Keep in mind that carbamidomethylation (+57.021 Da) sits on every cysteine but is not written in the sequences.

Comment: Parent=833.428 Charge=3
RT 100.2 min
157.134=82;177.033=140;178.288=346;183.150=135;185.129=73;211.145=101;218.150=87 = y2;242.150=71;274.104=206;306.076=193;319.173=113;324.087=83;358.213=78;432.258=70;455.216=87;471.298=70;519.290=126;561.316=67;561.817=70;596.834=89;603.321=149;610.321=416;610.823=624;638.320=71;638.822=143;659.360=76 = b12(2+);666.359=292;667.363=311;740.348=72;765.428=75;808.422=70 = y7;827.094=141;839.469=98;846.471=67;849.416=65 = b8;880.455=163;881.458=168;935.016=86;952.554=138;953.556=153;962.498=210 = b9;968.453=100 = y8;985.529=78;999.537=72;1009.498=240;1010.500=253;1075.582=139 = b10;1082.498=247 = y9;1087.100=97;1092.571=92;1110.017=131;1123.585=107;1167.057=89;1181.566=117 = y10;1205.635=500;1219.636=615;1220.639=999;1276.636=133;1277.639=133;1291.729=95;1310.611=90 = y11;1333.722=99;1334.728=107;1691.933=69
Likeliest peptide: TKIDGNYGIILEVNCQTDFVAK
Conf.: probable
Molecular formula: C110H176N28O36S
Matched intensity: 11%
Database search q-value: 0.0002
From protein: Elongation factor Ts (tsf, P0A6P3)
Taxon: Escherichia coli
Residues the ladder does not order: T1-G8, Q16-V20, A21-K22

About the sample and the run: Origin (species): Escherichia coli. Cleavage enzyme: trypsin. For these measurements the instrument was Orbitrap Fusion Lumos and fragmentation was done by HCD.